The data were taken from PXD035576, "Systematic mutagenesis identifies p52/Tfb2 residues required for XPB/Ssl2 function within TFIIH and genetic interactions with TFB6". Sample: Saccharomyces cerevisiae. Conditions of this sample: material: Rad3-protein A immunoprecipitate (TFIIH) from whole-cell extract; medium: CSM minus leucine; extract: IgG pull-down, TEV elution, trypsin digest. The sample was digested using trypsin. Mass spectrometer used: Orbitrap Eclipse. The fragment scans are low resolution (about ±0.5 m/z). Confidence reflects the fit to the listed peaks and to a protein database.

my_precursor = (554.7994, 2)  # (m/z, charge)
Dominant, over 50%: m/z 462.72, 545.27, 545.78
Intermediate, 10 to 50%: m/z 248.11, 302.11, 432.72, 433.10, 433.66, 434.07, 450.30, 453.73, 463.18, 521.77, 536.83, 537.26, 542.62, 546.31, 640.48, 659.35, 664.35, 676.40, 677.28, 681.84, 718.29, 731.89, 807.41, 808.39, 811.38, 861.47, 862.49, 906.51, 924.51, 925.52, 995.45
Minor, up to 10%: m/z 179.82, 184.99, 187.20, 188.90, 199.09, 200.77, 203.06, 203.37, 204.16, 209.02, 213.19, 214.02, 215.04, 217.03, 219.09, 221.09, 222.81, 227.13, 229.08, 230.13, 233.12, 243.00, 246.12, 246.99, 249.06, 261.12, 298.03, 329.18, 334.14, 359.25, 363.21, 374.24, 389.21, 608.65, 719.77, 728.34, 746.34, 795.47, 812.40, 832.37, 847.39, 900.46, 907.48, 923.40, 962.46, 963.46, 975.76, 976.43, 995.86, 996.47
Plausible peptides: {"LALM[Oxidation]LTSDTK": "99%"}
Chemical formula: C47H85N11O17S
Share of listed intensity explained: 39%
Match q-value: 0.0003
Protein: General transcription and DNA repair factor IIH subunit TFB2 (TFB2, Q02939)
Neutral mass: 1107.584 Da
Annotated peaks: y2 at 248.11, y3 at 363.21, y4 at 450.30, y6 at 664.35, y7 at 811.38, y8 at 924.51, y8^2 at 462.72, y9 at 995.45, b2 at 184.99, b6 at 659.35, b7 at 746.34, b8 at 861.47, b9 at 962.46, y4-NH3 at 433.10, b7-H2O at 728.34, prec-H2O^2 at 545.78, y7 isotope at 812.40, b8 isotope at 862.49, y8 isotope at 925.52